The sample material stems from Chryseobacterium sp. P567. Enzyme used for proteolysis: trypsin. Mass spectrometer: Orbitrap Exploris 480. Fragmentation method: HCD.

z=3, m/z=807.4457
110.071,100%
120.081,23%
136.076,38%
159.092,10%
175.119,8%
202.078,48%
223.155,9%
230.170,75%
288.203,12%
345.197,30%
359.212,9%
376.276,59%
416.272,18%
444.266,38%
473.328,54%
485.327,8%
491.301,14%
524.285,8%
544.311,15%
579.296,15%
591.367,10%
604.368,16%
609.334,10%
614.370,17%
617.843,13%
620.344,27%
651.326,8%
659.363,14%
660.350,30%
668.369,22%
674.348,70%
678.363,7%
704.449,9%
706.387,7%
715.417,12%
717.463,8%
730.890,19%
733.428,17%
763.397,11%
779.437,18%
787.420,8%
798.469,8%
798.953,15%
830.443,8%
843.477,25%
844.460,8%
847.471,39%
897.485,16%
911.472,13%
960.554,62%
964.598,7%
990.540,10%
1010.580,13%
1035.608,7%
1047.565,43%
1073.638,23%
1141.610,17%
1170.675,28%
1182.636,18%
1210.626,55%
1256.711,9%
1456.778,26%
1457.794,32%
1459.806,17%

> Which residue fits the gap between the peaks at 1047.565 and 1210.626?
A difference of 163.061 is observed; it matches tyrosine (Y), residue mass 163.063.

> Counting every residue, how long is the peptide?
The peptide has 17 residues.

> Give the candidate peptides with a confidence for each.
[TMT6plex]-GVVETQFGYHIINIEDK[TMT6plex] (prob. 99%)

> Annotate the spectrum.
  376.276 y1 +K[TMT6plex]
  491.301 y2 +D
  620.344 y3 +E
  733.428 y4 +I
  847.471 y5 +N
  960.554 y6 +I
  1073.638 y7 +I
  485.327 b3 +[TMT6plex]-GVV
  614.370 b4 +E
  715.417 b5 +T
  843.477 b6 +Q
  990.540 b7 +F
  1047.565 b8 +G
  1210.626 b9 +Y
  674.348 b10^2+ +H
  730.890 b11^2+ +I
  844.460 b13^2+ +IN
  830.443 y5-NH3
  1182.636 a9
  110.071 imm. H
  120.081 imm. F
  136.076 imm. Y
  230.170 whole tag

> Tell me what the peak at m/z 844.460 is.
For m/z 844.460, the assignment is b13^2+: the first 13 residues (GVVETQFGYHIIN), charge 2+.

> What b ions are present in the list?
b3, b4, b5, b6, b7, b8, b9, b10, b11 and b13.

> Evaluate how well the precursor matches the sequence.
m/z calculated: 807.4457. Resulting error: 0.0 ppm.